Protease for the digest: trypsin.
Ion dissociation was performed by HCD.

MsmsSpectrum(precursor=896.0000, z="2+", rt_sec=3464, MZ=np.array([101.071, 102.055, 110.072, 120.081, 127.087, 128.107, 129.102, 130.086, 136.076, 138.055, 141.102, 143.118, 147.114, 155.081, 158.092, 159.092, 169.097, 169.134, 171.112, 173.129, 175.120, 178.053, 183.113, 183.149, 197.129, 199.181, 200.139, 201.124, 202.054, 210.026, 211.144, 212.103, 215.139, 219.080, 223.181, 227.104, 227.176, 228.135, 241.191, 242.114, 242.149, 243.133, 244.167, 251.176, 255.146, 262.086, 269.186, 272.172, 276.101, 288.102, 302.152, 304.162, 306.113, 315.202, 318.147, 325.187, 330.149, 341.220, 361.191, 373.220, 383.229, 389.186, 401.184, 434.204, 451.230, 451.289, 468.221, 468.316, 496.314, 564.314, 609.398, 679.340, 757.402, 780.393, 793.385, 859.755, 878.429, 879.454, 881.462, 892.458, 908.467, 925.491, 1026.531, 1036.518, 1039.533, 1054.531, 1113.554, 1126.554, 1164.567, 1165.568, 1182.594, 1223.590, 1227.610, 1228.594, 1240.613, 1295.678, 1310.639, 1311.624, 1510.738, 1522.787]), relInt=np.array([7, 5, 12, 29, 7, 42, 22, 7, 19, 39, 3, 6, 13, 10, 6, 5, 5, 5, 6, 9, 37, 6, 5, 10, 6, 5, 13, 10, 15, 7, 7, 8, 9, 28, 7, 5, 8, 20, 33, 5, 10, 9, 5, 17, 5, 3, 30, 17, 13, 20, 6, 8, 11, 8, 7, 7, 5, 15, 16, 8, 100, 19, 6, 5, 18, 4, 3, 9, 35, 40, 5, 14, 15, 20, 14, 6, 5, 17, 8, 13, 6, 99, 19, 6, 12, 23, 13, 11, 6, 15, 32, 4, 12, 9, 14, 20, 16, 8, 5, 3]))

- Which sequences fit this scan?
  (+42.01)-LINLLQEPAPTWTPR, 90%

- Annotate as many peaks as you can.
  immonium Q = 101.071 | immonium E = 102.055 | a1 = 128.107 | internal PA-CO = 141.102 | y1-NH3 = 158.092 | immonium W = 159.092 | internal PA = 169.097 | y1 = 175.120 | internal LL-CO = 199.181 | internal IN-CO = 200.139 | internal EP = 227.104 | internal LL = 227.176 | internal IN = 228.135 | a2 = 241.191 | internal LQ = 242.149 | b2-H2O = 251.176 | y2-NH3 = 255.146 | b2 = 269.186 | y2 = 272.172 | internal INL = 341.220 | y3 = 373.220 | b3 = 383.229 | a4 = 468.316 | b4 = 496.314 | b5 = 609.398 | y6 = 757.402 | y8-NH3 = 908.467 | y8 = 925.491 | y9-H2O = 1036.518 | y9 = 1054.531 | y10-NH3 = 1165.568 | y10 = 1182.594 | y11 = 1295.678

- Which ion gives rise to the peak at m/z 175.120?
  The peak at m/z 175.120 is assigned to y1, which represents the last residue (R), charge 1+.